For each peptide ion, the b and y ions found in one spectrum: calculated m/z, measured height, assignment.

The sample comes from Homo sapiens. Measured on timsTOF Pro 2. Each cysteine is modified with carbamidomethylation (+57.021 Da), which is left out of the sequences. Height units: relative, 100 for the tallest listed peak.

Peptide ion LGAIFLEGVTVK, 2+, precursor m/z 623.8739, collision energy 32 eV
(242.150;59) = b(3)
(347.229;29) = y(3)
(355.234;39) = b(4)
(446.297;27) = y(4)
(502.302;35) = b(5)
(745.445;23) = y(7)
(801.451;10) = b(8)
(892.514;90) = y(8)
(900.519;6) = b(9)
(1005.598;100) = y(9)
(1133.656;22) = y(11)

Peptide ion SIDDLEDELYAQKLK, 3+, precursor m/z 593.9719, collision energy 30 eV
(201.123;12) = b(2)
(260.197;10) = y(2)
(316.150;11) = b(3)
(388.292;8) = y(3)
(431.177;7) = b(4)
(432.271;5) = y(7)++
(496.792;10) = y(8)++
(516.350;8) = y(4)
(544.261;15) = b(5)
(554.306;10) = y(9)++
(587.388;24) = y(5)
(618.827;19) = y(10)++
(673.304;8) = b(6)
(675.369;7) = y(11)++
(732.883;9) = y(12)++
(750.451;24) = y(6)
(788.331;6) = b(7)
(790.396;100) = y(13)++
(846.938;9) = y(14)++
(863.535;9) = y(7)
(917.373;1) = b(8)
(992.578;8) = y(8)
(1030.458;5) = b(9)
(1107.604;8) = y(9)
(1236.647;8) = y(10)
(1349.731;7) = y(11)
(1392.617;3) = b(12)

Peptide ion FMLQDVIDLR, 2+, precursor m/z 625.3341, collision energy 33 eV
(279.116;57) = b(2)
(288.203;10) = y(2)
(392.200;20) = b(3)
(403.230;32) = y(3)
(516.314;46) = y(4)
(520.259;17) = b(4)
(615.382;46) = y(5)
(635.286;8) = b(5)
(730.409;76) = y(6)
(734.354;17) = b(6)
(847.438;7) = b(7)
(858.468;74) = y(7)
(962.465;9) = b(8)
(971.552;100) = y(8)
(1102.593;21) = y(9)

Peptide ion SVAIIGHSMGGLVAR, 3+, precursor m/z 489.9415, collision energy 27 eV
(246.156;21) = y(2)
(258.145;13) = b(3)
(345.224;5) = y(3)
(458.309;4) = y(4)
(464.245;17) = y(9)++
(492.756;22) = y(10)++
(515.330;11) = y(5)
(549.298;20) = y(11)++
(572.352;11) = y(6)
(605.840;23) = y(12)++
(611.834;16) = b(13)++
(641.358;100) = y(13)++
(690.893;24) = y(14)++
(703.392;16) = y(7)
(765.425;12) = b(8)
(790.424;20) = y(8)
(927.483;6) = y(9)
(984.504;20) = y(10)
(1097.588;10) = y(11)

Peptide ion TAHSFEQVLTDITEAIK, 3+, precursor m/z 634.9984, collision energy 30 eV
(397.183;20) = b(4)
(401.180;52) = b(7)++
(450.714;21) = b(8)++
(460.277;30) = y(4)
(507.256;28) = b(9)++
(557.780;21) = b(10)++
(561.324;77) = y(5)
(615.293;31) = b(11)++
(673.294;29) = b(6)
(674.408;34) = y(6)
(722.359;37) = b(13)++
(786.881;36) = b(14)++
(789.435;24) = y(7)
(801.353;61) = b(7)
(890.483;100) = y(8)
(900.421;27) = b(8)
(1003.567;34) = y(9)
(1013.505;10) = b(9)
(1102.635;11) = y(10)